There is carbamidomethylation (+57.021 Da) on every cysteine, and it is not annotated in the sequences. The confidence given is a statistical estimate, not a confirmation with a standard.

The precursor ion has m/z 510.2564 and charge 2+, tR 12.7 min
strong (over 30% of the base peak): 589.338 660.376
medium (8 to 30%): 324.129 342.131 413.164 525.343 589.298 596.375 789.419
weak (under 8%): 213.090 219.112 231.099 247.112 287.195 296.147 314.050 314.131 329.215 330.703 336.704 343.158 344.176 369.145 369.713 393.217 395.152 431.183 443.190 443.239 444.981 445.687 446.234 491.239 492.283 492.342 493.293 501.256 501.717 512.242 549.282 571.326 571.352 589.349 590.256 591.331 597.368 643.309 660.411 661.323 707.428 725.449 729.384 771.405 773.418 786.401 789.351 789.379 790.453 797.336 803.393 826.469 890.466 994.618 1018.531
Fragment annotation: [(589.338, "y5"), (660.376, "y6"), (789.419, "y7"), (342.131, "b3-H2O"), (525.343, "y5-CH4SO"), (413.164, "b4-H2O"), (596.375, "y6-CH4SO"), (393.217, "y3"), (771.405, "y7-H2O"), (492.283, "y4"), (890.466, "y8"), (431.183, "b4"), (501.256, "parent-H2O^2+"), (231.099, "b2"), (213.090, "b2-H2O"), (826.469, "y8-CH4SO"), (247.112, "internal-VM[+15.9949]")]
Match: ETEAPVM[+15.9949]VK (99%)
Theoretical neutral mass: 1018.5005 Da | Share of listed intensity explained: 65% | Backbone bonds with an ion: 6 of 8 | Protein's organism: Oryza sativa | Precursor neutral mass: 1018.498 Da | Cleavage: one end was not made by the enzyme

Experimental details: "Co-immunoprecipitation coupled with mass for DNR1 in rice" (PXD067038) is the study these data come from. The analysed material came from Oryza sativa. Experimental condition: strain: Zhonghua 11; genotype: pAct::DNR1-Flag transgenic; treatment: anti-Flag co-immunoprecipitation of DNR1-Flag; extract: anti-Flag immunoprecipitate, gel band. The digest was prepared with trypsin. Measured on autoflex (CID).